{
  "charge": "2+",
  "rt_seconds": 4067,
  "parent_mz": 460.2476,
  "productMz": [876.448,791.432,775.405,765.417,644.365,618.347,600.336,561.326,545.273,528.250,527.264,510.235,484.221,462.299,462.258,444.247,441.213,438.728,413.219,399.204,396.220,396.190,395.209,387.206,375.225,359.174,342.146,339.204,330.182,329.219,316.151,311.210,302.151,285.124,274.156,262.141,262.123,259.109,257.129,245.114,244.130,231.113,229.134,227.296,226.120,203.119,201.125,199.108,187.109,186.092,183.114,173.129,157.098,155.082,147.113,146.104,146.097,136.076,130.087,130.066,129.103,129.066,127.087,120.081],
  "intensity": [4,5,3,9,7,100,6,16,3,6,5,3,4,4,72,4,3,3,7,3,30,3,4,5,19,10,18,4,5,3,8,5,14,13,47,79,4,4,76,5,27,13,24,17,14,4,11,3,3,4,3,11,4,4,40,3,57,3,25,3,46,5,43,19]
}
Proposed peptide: (+26)-QFGVSIDK (confidence 0.75)
Interpreted peaks: 120.081 (imm. F); 127.087 (a1); 129.103 (y1-H2O); 130.087 (y1-NH3); 147.113 (y1); 155.082 (b1); 157.098 (internal-GV); 173.129 (internal-SI-CO); 183.114 (internal-SI-H2O); 187.109 (internal-VS); 201.125 (internal-SI); 244.130 (y2-H2O); 245.114 (y2-NH3); 262.141 (y2); 274.156 (a2); 285.124 (b2-NH3); 302.151 (b2); 316.151 (internal-SID); 342.146 (b3-NH3); 359.174 (b3); 375.225 (y3); 441.213 (b4-NH3); 444.247 (y4-H2O); 462.258 (y4); 527.264 (b5-H2O); 528.250 (b5-NH3); 545.273 (b5); 561.326 (y5); 600.336 (y6-H2O); 618.347 (y6); 765.417 (y7)

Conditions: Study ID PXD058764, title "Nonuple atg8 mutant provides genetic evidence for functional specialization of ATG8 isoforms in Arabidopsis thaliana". The sample analysed here came from Arabidopsis thaliana. Sample conditions: strain: Col-0; material: seedlings, 7-day-old; extract: streptavidin pull-down of biotinylated proteins, on-bead trypsin digest. enzyme=trypsin. Which instrument and fragmentation? Orbitrap Exploris 480 and HCD.